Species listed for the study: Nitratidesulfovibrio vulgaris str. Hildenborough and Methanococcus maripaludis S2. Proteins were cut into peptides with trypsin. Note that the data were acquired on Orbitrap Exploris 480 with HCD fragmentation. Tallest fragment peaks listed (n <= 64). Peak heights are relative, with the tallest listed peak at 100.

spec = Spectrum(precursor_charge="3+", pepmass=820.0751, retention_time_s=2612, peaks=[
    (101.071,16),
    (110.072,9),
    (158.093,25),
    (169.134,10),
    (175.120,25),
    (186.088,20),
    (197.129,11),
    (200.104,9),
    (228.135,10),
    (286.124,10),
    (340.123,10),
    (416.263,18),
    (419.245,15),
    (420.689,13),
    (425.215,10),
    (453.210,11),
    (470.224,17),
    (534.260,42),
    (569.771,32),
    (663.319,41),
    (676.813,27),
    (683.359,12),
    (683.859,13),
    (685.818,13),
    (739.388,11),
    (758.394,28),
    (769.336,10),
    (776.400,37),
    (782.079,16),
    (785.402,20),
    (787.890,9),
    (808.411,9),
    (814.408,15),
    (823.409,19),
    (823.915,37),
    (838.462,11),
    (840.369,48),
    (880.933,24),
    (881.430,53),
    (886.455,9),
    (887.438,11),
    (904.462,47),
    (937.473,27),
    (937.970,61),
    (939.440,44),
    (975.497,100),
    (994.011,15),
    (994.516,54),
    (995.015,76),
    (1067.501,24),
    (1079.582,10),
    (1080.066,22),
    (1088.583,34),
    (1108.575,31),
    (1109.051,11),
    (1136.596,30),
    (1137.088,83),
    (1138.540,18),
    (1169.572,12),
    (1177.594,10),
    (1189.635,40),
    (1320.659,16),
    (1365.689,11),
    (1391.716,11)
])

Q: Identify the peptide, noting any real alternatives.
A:
1) IGHMAGSDAVQAMTIAQLEDMIR, confident, 99%

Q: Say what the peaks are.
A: y1 = 175.120, y3 = 419.245, y5 = 663.319, y6 = 776.400, y7 = 904.462, y8 = 975.497, y9 = 1088.583, y10 = 1189.635, y11 = 1320.659, y12 = 1391.716, b8 = 769.336, b9 = 840.369, b9++ = 420.689, b10 = 939.440, b10++ = 470.224, b11 = 1067.501, b11++ = 534.260, b12 = 1138.540, b12++ = 569.771, b14++ = 685.818, y1-NH3 = 158.093, y6-H2O = 758.394, y7-H2O = 886.455, y7-NH3 = 887.438, y17-H2O++ = 937.473, b14-H2O++ = 676.813, internal QA = 200.104, internal VQ = 228.135, imm. Q = 101.071, imm. H = 110.072

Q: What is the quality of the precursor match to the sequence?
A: With a calculated m/z of 820.0678, the error comes to +9.0 ppm.